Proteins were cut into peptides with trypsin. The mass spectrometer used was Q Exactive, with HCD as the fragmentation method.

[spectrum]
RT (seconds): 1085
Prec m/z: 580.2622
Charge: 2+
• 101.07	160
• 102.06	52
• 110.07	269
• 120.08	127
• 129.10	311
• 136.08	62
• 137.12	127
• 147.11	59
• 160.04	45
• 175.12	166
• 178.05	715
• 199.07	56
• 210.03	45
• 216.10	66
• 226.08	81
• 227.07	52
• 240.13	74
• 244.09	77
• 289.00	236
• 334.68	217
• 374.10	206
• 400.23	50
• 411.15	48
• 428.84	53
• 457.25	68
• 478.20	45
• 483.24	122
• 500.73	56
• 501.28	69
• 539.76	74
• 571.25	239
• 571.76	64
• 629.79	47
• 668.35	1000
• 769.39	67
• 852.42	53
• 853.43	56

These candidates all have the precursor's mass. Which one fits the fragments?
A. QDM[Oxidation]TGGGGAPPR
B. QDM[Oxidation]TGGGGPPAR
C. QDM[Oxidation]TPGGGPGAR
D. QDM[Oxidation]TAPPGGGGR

Chosen: C (QDM[Oxidation]TPGGGPGAR).

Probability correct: 0.99
Marked peaks:
mz,ion
175.12,y1
400.23,y4
457.25,y5
668.35,y8
334.68,y8^2+
769.39,y9
244.09,b2
226.08,b2-H2O
227.07,b2-NH3
374.10,b3-NH3
101.07,a1
216.10,a2
571.76,precursor-NH3^2+